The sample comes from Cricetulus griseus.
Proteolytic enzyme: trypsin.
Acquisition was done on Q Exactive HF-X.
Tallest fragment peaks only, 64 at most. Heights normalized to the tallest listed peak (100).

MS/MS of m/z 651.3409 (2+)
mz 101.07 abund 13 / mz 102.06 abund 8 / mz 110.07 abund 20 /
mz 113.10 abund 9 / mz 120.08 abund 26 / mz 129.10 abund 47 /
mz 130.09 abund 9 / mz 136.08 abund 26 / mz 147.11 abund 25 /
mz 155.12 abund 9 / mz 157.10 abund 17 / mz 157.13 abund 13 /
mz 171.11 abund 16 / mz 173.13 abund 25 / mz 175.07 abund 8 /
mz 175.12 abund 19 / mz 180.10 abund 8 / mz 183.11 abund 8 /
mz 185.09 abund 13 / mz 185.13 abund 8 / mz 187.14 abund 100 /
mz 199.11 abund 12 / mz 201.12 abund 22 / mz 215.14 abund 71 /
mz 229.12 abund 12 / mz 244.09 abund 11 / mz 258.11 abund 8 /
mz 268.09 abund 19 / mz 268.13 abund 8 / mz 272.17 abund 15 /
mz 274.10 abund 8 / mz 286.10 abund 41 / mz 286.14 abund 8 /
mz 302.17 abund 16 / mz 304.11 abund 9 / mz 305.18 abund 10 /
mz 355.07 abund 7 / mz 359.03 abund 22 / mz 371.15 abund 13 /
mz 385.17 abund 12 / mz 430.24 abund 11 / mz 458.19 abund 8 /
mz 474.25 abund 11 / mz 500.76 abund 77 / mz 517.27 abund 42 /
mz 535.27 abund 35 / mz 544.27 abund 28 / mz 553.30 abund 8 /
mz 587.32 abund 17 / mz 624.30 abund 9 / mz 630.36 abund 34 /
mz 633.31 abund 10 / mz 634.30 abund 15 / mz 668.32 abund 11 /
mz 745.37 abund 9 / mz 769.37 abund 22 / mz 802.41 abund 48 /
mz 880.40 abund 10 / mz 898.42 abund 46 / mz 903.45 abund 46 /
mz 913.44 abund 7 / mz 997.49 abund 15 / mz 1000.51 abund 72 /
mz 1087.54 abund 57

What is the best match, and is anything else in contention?
TLSPTGN(deam)ISSAPR [very strong]

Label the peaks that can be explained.
m/z 157.10: int. SP-CO
m/z 171.11: int. PT-CO
m/z 173.13: int. LS-CO
m/z 175.07: int. SS
m/z 175.12: y_1+
m/z 183.11: int. LS-H2O
m/z 185.09: int. SP
m/z 187.14: a_2+
m/z 199.11: int. PT
m/z 201.12: int. LS
m/z 215.14: b_2+
m/z 229.12: int. N(deam)I
m/z 268.13: int. SPT-H2O
m/z 272.17: y_2+
m/z 274.10: int. TGN(deam)
m/z 286.14: int. SPT
m/z 302.17: b_3+
m/z 371.15: int. PTGN(deam)
m/z 430.24: y_4+
m/z 500.76: y_10++
m/z 517.27: y_5+
m/z 535.27: y_11-H2O++
m/z 544.27: y_11++
m/z 630.36: y_6+
m/z 802.41: y_8+
m/z 903.45: y_9+
m/z 1000.51: y_10+
m/z 1087.54: y_11+

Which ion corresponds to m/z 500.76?
The peak at m/z 500.76 belongs to y_10++, i.e. the last 10 residues (PTGNISSAPR), charge 2+.